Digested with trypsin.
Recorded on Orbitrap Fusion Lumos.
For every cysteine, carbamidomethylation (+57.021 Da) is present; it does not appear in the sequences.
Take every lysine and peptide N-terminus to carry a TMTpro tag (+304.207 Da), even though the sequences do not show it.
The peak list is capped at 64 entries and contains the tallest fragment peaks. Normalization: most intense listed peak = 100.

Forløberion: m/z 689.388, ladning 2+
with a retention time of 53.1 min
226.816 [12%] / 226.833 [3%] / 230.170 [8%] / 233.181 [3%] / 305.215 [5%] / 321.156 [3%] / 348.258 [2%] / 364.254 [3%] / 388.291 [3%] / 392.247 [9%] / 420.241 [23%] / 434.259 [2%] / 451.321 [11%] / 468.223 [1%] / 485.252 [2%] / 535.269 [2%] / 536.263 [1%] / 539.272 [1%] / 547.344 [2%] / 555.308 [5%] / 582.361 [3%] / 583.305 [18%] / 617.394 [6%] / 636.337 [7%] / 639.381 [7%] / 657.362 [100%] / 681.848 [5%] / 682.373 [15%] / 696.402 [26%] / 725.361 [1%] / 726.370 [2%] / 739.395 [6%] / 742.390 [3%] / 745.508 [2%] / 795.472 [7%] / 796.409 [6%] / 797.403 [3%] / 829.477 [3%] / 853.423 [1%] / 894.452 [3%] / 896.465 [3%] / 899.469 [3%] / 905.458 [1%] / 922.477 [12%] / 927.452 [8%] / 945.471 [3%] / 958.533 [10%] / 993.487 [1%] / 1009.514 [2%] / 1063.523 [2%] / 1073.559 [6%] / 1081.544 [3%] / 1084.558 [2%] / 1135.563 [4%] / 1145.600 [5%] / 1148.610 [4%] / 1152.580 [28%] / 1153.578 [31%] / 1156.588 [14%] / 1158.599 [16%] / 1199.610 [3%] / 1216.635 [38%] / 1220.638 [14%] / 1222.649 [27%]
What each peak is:
- 305.215: cleaved tag
- 392.247: a1
- 420.241: b1
- 451.321: y1
- 555.308: a2
- 582.361: y2
- 583.305: b2
- 639.381: y3
- 682.373: b3
- 696.402: y4
- 739.395: b4
- 795.472: y5
- 796.409: b5
- 927.452: b6
- 958.533: y6
Candidates:
1. DYVGGMK - 99%
Molecular formula: C49[13C]14H102N10[15N]4O17S
Matched intensity: 28%
Cleavages seen: 6 of 6
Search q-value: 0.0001
Residues the ladder does not order: none